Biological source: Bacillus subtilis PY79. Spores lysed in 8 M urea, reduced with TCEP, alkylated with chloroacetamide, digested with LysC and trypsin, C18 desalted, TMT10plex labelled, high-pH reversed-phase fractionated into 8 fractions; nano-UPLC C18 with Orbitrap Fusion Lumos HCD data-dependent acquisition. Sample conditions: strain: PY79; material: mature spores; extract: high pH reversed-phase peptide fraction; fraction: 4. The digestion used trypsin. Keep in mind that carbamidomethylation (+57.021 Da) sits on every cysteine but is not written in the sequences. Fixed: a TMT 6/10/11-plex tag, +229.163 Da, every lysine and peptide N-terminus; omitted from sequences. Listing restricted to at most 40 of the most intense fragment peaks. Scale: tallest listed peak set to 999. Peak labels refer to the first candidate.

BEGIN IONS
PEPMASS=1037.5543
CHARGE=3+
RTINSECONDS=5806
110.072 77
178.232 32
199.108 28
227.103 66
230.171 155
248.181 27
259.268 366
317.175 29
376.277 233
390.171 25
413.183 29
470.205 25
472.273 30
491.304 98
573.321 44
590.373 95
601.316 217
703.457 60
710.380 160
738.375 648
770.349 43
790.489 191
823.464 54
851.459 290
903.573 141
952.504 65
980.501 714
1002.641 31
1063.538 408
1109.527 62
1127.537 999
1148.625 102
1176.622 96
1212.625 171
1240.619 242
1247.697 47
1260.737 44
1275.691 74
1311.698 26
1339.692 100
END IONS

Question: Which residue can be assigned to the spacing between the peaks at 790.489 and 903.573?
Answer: gap=113.084; residue=leucine or isoleucine (L/I); residue mass=113.084

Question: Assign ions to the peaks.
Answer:
* 376.277 = y1
* 491.304 = y2
* 590.373 = y3
* 703.457 = y4
* 790.489 = y5
* 903.573 = y6
* 1002.641 = y7
* 1260.737 = y10
* 472.273 = b3
* 601.316 = b4
* 738.375 = b5
* 851.459 = b6
* 980.501 = b7
* 1127.537 = b8
* 1240.619 = b9
* 1339.692 = b10
* 1311.698 = y21-NH3²⁺
* 1063.538 = b8-CH4SO
* 1109.527 = b8-H2O
* 1176.622 = b9-CH4SO
* 1275.691 = b10-CH4SO
* 573.321 = a4
* 710.380 = a5
* 823.464 = a6
* 952.504 = a7
* 1212.625 = a9
* 199.108 = PE-CO internal
* 227.103 = PE internal
* 390.171 = LEM(+15.99) internal
* 413.183 = PEW internal
* 470.205 = PEWG internal
* 110.072 = imm. H
* 230.171 = whole tag

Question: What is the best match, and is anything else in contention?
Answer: AGNEHLEM(+15.99)IVVPEWGSNVISLVDK
P(correct): 99%

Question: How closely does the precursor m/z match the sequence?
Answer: Referenced to the computed m/z of 1037.5581, the error is -3.6 ppm.

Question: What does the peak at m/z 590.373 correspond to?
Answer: m/z 590.373 is assigned as y3, that is, the last 3 residues (VDK), charge 1+.

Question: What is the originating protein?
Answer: Aldose 1-epimerase (galM, P39840), residues 18 to 41.